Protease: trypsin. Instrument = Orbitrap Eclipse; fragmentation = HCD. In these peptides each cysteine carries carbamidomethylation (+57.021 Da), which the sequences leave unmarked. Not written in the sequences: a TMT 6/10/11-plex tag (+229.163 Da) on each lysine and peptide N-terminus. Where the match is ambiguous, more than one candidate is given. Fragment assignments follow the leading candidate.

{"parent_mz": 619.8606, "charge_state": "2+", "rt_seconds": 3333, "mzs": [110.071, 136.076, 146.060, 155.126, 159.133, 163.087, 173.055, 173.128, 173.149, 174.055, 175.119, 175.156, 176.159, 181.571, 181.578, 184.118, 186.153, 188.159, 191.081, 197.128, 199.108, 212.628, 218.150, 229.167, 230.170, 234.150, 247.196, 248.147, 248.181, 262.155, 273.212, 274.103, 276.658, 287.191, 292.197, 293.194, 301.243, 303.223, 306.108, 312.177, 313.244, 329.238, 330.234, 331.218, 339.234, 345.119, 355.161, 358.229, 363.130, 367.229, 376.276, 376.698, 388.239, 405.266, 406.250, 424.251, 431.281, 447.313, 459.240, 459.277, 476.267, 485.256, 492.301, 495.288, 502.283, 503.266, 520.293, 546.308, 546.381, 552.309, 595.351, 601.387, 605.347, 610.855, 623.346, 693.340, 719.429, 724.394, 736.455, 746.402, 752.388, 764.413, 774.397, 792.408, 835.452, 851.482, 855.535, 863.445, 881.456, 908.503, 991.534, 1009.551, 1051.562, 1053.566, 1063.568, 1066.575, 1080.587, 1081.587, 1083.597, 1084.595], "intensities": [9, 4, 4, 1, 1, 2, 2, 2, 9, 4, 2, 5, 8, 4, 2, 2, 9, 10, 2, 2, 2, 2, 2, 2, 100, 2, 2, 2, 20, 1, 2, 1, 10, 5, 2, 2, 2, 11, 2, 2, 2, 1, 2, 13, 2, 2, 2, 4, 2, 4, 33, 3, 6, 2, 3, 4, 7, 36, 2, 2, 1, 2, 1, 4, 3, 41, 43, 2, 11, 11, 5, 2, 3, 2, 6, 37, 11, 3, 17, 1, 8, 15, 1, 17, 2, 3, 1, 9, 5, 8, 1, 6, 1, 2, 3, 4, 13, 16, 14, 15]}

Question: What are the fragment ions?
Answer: 230.170 = tag ion; 503.266 = b3+; 693.340 = b4+; 447.313 = y2+; 376.276 = y1+; 792.408 = b5+; 736.455 = y4+; 764.413 = a5+; 331.218 = b1+; 303.223 = a1+; 546.381 = y3+; 719.429 = y4-NH3+; 863.445 = b6+; 908.503 = y6+; 388.239 = b2+; 851.482 = y5+; 363.130 = internal GDW(kyn); 485.256 = b3-H2O+; 835.452 = a6+; 610.855 = prec-H2O++; 774.397 = b5-H2O+

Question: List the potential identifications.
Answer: TGDW(kyn)VAK, 0.90

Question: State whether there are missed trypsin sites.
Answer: Missed cleavages: none.

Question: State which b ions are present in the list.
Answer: b1, b2, b3, b4, b5 and b6.

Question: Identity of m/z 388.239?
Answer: The annotation at m/z 388.239 is b2+, which stands for the first 2 residues (TG), charge 1+.

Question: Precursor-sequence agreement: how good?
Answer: Referenced to the computed m/z of 619.8609, the error is -0.5 ppm.